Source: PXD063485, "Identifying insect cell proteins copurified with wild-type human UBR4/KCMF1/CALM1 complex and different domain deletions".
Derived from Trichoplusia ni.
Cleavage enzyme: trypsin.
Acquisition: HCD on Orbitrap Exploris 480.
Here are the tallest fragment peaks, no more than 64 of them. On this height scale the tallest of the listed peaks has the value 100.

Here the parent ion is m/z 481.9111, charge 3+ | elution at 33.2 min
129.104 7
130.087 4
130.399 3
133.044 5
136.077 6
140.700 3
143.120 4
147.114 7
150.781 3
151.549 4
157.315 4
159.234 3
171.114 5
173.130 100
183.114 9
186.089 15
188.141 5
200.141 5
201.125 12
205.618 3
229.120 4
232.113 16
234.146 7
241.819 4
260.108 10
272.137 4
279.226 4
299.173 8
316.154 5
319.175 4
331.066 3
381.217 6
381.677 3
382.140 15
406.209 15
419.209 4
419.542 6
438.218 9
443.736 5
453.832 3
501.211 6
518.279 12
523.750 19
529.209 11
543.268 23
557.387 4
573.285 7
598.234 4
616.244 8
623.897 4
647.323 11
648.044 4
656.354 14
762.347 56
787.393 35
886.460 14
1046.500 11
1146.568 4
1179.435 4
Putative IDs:
  LGQVC[Carbamidomethyl]VMIHSGSR (secure, 99%)
Modifications: carbamidomethylation on C5 | Molecular formula: C59H102N20O18S2 | Explained intensity: 30% | Bond coverage: 9 of 12 | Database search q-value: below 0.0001 | Protein: RNA-splicing ligase RtcB homolog (LOC113508025, A0A7E5X325) | Position in protein: 252-264 | Taxon: Trichoplusia ni | Neutral mass: 1442.711 Da
Peak identities:
ion	m/z
immonium C(cam)	133.044
a2	143.120
b2	171.114
y5(2+)	272.137
b3	299.173
y3	319.175
b4-NH3	381.217
y4	406.209
y8(2+)	443.736
y9(2+)	523.750
y5	543.268
y10(2+)	573.285
y6	656.354
y7	787.393
y8	886.460
y9	1046.500